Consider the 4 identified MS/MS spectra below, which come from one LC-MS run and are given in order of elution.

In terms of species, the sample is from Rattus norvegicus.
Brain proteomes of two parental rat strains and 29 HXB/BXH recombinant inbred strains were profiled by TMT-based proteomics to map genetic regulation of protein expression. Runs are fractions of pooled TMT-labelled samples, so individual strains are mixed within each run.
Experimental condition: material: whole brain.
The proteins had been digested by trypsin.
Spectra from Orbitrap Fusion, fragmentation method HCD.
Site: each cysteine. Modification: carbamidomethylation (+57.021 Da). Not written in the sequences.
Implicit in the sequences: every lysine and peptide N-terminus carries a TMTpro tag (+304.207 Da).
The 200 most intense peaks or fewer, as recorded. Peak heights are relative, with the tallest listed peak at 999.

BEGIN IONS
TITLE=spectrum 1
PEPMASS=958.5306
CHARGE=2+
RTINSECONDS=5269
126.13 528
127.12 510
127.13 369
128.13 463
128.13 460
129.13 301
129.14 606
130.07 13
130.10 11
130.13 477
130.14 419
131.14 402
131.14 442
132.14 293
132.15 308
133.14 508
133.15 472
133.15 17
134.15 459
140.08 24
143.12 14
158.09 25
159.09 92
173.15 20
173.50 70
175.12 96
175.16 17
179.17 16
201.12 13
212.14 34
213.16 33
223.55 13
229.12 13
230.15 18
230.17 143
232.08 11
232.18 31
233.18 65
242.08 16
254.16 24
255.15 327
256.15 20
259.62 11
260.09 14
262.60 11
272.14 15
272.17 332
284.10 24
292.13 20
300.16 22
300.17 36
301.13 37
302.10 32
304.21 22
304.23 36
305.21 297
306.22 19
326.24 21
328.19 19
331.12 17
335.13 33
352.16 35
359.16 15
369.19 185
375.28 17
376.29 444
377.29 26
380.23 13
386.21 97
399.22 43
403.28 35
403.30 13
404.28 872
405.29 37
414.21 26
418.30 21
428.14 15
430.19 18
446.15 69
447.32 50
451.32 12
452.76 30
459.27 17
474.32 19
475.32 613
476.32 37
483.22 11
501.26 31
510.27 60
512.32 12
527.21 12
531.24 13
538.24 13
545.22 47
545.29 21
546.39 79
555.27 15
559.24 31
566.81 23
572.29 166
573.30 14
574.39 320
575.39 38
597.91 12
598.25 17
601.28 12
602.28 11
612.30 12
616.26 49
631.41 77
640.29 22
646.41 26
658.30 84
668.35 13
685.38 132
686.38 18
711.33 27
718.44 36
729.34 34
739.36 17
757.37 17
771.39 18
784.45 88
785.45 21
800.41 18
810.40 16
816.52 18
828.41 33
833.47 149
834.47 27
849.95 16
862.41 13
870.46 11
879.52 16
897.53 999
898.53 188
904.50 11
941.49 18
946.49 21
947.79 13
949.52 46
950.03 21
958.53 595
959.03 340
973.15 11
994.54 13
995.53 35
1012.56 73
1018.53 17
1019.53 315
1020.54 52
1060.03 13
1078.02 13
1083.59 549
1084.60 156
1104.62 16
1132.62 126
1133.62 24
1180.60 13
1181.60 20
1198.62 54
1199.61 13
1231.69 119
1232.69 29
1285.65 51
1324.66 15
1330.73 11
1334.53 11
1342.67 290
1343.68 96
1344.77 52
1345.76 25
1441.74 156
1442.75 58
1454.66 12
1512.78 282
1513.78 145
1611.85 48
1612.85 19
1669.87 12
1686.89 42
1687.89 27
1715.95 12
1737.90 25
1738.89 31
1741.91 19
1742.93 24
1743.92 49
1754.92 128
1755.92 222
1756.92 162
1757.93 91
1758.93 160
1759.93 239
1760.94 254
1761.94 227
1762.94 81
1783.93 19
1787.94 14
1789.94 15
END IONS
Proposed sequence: VAVGSDADLVIWNPR - almost certain, 99%
Bonds covered: 14 of 14; Protein match: Dihydropyrimidinase-related protein 4 (Dpysl4, Q62951); Residues: 393-407
Peak assignments:
* 175.12 = y1 +R
* 272.17 = y2 +P
* 386.21 = y3 +N
* 572.29 = y4 +W
* 685.38 = y5 +I
* 784.45 = y6 +V
* 897.53 = y7 +L
* 1012.56 = y8 +D
* 1083.59 = y9 +A
* 1198.62 = y10 +D
* 1285.65 = y11 +S
* 1342.67 = y12 +G
* 1441.74 = y13 +V
* 1512.78 = y14 +A
* 404.28 = b1 +V
* 475.32 = b2 +A
* 574.39 = b3 +V
* 631.41 = b4 +G
* 718.44 = b5 +S
* 833.47 = b6 +D
* 904.50 = b7 +A
* 1019.53 = b8 +D
* 1132.62 = b9 +L
* 1231.69 = b10 +V
* 1344.77 = b11 +I
* 158.09 = y1-NH3
* 254.16 = y2-H2O
* 255.15 = y2-NH3
* 369.19 = y3-NH3
* 555.27 = y4-NH3
* 668.35 = y5-NH3
* 994.54 = y8-H2O
* 995.53 = y8-NH3
* 1180.60 = y10-H2O
* 1181.60 = y10-NH3
* 1324.66 = y12-H2O
* 376.29 = a1
* 447.32 = a2
* 546.39 = a3
* 1104.62 = a9
* 949.52 = precursor-H2O++
* 958.53 = precursor++
* 201.12 = int(DL-CO)
* 213.16 = int(LV)
* 229.12 = int(DL)
* 242.08 = int(GSD-H2O)
* 260.09 = int(GSD)
* 300.16 = int(ADL)
* 300.17 = int(IW)
* 301.13 = int(WN)
* 302.10 = int(DAD)
* 326.24 = int(LVI)
* 328.19 = int(DLV)
* 331.12 = int(GSDA)
* 359.16 = int(VGSD)
* 399.22 = int(ADLV)
* 414.21 = int(IWN)
* 512.32 = int(LVIW)
* 159.09 = immonium W
* 305.21 = intact tag
* 126.13 = reporter ion
* 127.12 = reporter ion
* 127.13 = reporter ion
* 128.13 = reporter ion
* 128.13 = reporter ion
* 129.13 = reporter ion
* 129.14 = reporter ion
* 130.13 = reporter ion
* 130.14 = reporter ion
* 131.14 = reporter ion
* 131.14 = reporter ion
* 132.14 = reporter ion
* 132.15 = reporter ion
* 133.14 = reporter ion
* 133.15 = reporter ion
* 133.15 = reporter ion
* 134.15 = reporter ion
* 256.15 = y2-NH3 isotope
* 306.22 = intact tag isotope
* 377.29 = a1 isotope
* 405.29 = b1 isotope
* 476.32 = b2 isotope
* 573.30 = y4 isotope
* 575.39 = b3 isotope
* 686.38 = y5 isotope
* 785.45 = y6 isotope
* 834.47 = b6 isotope
* 898.53 = y7 isotope
* 950.03 = precursor-H2O++ isotope
* 959.03 = precursor++ isotope
* 1020.54 = b8 isotope
* 1084.60 = y9 isotope
* 1133.62 = b9 isotope
* 1199.61 = y10 isotope
* 1232.69 = b10 isotope
* 1343.68 = y12 isotope
* 1345.76 = b11 isotope
* 1442.75 = y13 isotope
* 1513.78 = y14 isotope

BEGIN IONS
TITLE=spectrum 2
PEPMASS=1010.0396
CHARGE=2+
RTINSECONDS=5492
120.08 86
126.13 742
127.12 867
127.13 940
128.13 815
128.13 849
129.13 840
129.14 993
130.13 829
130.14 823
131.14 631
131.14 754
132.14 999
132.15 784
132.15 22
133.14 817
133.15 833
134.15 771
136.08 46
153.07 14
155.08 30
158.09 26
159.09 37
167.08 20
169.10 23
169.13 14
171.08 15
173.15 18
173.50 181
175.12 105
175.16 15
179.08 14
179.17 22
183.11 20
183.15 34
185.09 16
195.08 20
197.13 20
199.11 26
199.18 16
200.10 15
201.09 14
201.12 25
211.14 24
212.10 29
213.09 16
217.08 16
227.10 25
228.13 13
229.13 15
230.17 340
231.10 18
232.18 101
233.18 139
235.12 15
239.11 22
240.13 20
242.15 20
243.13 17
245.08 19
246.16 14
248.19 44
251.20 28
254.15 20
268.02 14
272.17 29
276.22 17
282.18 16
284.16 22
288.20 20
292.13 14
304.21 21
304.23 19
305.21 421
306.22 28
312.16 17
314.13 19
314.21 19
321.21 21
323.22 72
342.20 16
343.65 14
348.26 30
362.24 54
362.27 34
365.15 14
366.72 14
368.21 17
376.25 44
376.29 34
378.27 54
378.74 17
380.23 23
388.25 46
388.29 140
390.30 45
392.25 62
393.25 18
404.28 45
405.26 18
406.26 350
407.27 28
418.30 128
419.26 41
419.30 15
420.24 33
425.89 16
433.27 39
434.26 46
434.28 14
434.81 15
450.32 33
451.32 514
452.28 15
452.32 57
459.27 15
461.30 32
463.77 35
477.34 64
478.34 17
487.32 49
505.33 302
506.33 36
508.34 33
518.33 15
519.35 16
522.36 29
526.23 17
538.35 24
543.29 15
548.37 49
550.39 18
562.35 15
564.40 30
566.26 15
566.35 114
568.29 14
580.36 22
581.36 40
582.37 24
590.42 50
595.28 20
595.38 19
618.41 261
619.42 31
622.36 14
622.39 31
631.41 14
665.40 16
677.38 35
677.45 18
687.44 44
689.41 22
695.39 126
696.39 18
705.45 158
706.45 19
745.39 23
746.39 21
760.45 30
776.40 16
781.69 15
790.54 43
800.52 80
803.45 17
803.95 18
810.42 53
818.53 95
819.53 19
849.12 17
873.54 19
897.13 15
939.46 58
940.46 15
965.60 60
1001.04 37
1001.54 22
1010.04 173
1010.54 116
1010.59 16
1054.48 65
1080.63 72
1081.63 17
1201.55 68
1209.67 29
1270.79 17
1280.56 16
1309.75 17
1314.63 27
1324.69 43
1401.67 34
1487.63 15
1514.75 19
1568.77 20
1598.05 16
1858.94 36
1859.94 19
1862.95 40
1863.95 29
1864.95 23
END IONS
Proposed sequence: TVLSLFDEDEDK - almost certain, 99%
Bonds covered: 11 of 11
Peak assignments:
* 451.32 = y1 +K
* 566.35 = y2 +D
* 695.39 = y3 +E
* 810.42 = y4 +D
* 939.46 = y5 +E
* 1054.48 = y6 +D
* 1201.55 = y7 +F
* 1314.63 = y8 +L
* 1401.67 = y9 +S
* 1514.75 = y10 +L
* 406.26 = b1 +T
* 505.33 = b2 +V
* 618.41 = b3 +L
* 705.45 = b4 +S
* 818.53 = b5 +L
* 965.60 = b6 +F
* 1080.63 = b7 +D
* 1209.67 = b8 +E
* 1324.69 = b9 +D
* 1568.77 = b11 +ED
* 677.38 = y3-H2O
* 487.32 = b2-H2O
* 687.44 = b4-H2O
* 800.52 = b5-H2O
* 378.27 = a1
* 477.34 = a2
* 590.42 = a3
* 677.45 = a4
* 790.54 = a5
* 1001.04 = precursor-H2O++
* 1010.04 = precursor++
* 183.11 = int(LS-H2O)
* 201.12 = int(LS)
* 217.08 = int(DE-CO)
* 245.08 = int(DE)
* 314.21 = int(LSL)
* 120.08 = immonium F
* 305.21 = intact tag
* 126.13 = reporter ion
* 127.12 = reporter ion
* 127.13 = reporter ion
* 128.13 = reporter ion
* 128.13 = reporter ion
* 129.13 = reporter ion
* 129.14 = reporter ion
* 130.13 = reporter ion
* 130.14 = reporter ion
* 131.14 = reporter ion
* 131.14 = reporter ion
* 132.14 = reporter ion
* 132.15 = reporter ion
* 132.15 = reporter ion
* 133.14 = reporter ion
* 133.15 = reporter ion
* 134.15 = reporter ion
* 306.22 = intact tag isotope
* 407.27 = b1 isotope
* 452.32 = y1 isotope
* 478.34 = a2 isotope
* 506.33 = b2 isotope
* 619.42 = b3 isotope
* 696.39 = y3 isotope
* 706.45 = b4 isotope
* 819.53 = b5 isotope
* 940.46 = y5 isotope
* 1010.54 = precursor++ isotope
* 1081.63 = b7 isotope

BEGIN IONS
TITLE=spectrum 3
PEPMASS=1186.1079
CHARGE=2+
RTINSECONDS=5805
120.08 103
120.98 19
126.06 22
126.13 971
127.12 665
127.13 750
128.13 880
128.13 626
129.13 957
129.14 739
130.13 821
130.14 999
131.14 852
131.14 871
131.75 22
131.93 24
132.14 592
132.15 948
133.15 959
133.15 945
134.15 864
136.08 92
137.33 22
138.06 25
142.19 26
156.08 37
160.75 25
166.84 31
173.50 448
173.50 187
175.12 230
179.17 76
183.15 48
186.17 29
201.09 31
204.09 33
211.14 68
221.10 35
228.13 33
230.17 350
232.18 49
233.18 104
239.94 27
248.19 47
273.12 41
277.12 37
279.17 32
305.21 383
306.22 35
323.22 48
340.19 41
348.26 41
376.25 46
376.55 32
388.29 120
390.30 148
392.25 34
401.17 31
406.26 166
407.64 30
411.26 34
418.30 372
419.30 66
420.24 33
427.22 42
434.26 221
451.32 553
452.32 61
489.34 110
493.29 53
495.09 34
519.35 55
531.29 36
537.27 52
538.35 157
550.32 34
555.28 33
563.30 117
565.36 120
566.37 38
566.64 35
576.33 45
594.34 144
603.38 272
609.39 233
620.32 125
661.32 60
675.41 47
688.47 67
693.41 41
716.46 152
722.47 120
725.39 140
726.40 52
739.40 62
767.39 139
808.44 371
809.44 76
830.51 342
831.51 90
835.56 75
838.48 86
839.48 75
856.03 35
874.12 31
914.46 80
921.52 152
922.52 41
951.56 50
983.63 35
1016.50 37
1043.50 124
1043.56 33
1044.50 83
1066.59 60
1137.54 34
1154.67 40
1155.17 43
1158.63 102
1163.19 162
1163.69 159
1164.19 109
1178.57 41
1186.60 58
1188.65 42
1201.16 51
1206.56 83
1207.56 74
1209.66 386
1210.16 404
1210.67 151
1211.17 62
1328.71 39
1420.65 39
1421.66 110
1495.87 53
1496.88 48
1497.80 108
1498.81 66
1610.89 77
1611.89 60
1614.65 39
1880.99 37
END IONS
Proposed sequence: EEGFFEYVDILCNK - almost certain, 99%
Bonds covered: 13 of 13; Protein match: Sphingomyelin synthase-related protein 1 (Samd8, Q641X0); Residues: 86-99
Peak assignments:
* 451.32 = y1 +K
* 565.36 = y2 +N
* 725.39 = y3 +C
* 838.48 = y4 +L
* 951.56 = y5 +I
* 1066.59 = y6 +D
* 1328.71 = y8 +YV
* 434.26 = b1 +E
* 563.30 = b2 +E
* 620.32 = b3 +G
* 767.39 = b4 +F
* 914.46 = b5 +F
* 1043.50 = b6 +E
* 1206.56 = b7 +Y
* 1420.65 = b9 +VD
* 406.26 = a1
* 739.40 = a4
* 1178.57 = a7
* 120.08 = immonium F
* 136.08 = immonium Y
* 305.21 = intact tag
* 126.13 = reporter ion
* 127.12 = reporter ion
* 127.13 = reporter ion
* 128.13 = reporter ion
* 128.13 = reporter ion
* 129.13 = reporter ion
* 129.14 = reporter ion
* 130.13 = reporter ion
* 130.14 = reporter ion
* 131.14 = reporter ion
* 131.14 = reporter ion
* 132.14 = reporter ion
* 132.15 = reporter ion
* 133.15 = reporter ion
* 133.15 = reporter ion
* 134.15 = reporter ion
* 306.22 = intact tag isotope
* 452.32 = y1 isotope
* 566.37 = y2 isotope
* 726.40 = y3 isotope
* 839.48 = y4 isotope
* 1044.50 = b6 isotope
* 1207.56 = b7 isotope

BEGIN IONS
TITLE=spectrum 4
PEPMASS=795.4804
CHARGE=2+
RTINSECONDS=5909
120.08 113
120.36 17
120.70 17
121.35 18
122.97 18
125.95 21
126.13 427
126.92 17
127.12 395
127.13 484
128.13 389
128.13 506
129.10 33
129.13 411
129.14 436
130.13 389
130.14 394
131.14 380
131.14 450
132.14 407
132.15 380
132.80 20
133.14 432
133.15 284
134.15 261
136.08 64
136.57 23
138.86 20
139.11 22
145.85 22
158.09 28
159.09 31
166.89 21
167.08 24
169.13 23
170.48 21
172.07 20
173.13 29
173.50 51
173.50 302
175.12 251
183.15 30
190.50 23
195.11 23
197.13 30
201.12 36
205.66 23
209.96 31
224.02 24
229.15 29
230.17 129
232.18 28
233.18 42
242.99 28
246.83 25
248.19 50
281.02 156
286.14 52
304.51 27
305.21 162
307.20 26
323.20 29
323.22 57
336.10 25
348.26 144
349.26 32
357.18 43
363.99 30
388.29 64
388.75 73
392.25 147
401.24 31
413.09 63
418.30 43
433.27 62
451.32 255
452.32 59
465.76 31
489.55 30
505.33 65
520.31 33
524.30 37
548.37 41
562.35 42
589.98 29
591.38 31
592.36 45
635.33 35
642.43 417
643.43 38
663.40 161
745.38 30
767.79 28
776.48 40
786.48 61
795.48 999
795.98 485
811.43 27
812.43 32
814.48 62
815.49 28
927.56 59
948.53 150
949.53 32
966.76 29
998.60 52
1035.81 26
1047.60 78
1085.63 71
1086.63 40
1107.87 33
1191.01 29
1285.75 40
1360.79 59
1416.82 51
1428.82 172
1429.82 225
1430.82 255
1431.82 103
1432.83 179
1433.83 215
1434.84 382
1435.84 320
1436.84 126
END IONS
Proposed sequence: SLSALGDVIAALR - almost certain, 99%
Bonds covered: 8 of 12
Peak assignments:
* 175.12 = y1 +R
* 642.43 = y6
* 814.48 = y8 +GD
* 927.56 = y9 +L
* 998.60 = y10 +A
* 1085.63 = y11 +S
* 392.25 = b1 +S
* 505.33 = b2 +L
* 592.36 = b3 +S
* 663.40 = b4 +A
* 776.48 = b5 +L
* 948.53 = b7 +GD
* 1047.60 = b8 +V
* 158.09 = y1-NH3
* 786.48 = precursor-H2O++
* 795.48 = precursor++
* 286.14 = int(LGD)
* 357.18 = int(ALGD)
* 305.21 = intact tag
* 126.13 = reporter ion
* 127.12 = reporter ion
* 127.13 = reporter ion
* 128.13 = reporter ion
* 128.13 = reporter ion
* 129.13 = reporter ion
* 129.14 = reporter ion
* 130.13 = reporter ion
* 130.14 = reporter ion
* 131.14 = reporter ion
* 131.14 = reporter ion
* 132.14 = reporter ion
* 132.15 = reporter ion
* 133.14 = reporter ion
* 133.15 = reporter ion
* 134.15 = reporter ion
* 643.43 = y6 isotope
* 795.98 = precursor++ isotope
* 815.49 = y8 isotope
* 949.53 = b7 isotope
* 1086.63 = y11 isotope